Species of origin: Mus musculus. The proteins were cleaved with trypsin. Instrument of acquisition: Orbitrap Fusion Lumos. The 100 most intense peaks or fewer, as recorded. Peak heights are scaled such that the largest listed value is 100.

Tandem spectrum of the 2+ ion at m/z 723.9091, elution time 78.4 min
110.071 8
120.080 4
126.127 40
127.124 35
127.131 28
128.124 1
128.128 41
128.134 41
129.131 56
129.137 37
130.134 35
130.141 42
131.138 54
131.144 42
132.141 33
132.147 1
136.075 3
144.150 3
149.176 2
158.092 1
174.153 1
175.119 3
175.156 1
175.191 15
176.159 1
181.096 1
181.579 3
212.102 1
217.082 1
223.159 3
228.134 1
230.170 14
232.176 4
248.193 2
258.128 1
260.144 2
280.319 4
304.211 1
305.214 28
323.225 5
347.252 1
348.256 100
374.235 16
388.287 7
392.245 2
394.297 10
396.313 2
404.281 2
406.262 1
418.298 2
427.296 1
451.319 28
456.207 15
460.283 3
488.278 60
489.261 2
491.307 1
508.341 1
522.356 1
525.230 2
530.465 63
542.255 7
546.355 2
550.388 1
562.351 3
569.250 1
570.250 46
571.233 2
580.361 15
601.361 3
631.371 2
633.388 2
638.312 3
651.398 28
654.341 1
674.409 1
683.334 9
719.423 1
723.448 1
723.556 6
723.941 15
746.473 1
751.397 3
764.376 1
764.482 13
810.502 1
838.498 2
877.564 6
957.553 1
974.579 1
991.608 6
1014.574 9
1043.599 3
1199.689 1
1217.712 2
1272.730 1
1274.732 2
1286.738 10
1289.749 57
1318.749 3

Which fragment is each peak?
reporter ion at 126.13, reporter ion at 127.12, reporter ion at 127.13, reporter ion at 128.12, reporter ion at 128.13, reporter ion at 128.13, reporter ion at 129.13, reporter ion at 129.14, reporter ion at 130.13, reporter ion at 130.14, reporter ion at 131.14, reporter ion at 131.14, reporter ion at 132.14, reporter ion at 132.15, cleaved tag at 305.21, y4-17(2+) at 374.24, y1 at 451.32, b1 at 456.21, a2 at 542.26, y2-18 at 562.35, b2 at 570.25, y2 at 580.36, y3-18 at 633.39, y3 at 651.40, b3 at 683.33, y4-18 at 746.47, y4 at 764.48, y5 at 877.56, y6-17 at 974.58, y6 at 991.61

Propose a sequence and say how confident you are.
  [TMTpro]-C[Trioxidation]NLLAEK[TMTpro]: 90%

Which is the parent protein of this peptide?
Alpha-2-HS-glycoprotein (Ahsg, P29699), residues 219 to 225; number of other genes with the same peptide: 1.

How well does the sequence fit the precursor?
Error in ppm: -0.6 (calculated m/z 723.9095).

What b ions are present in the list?
b1, b2 and b3.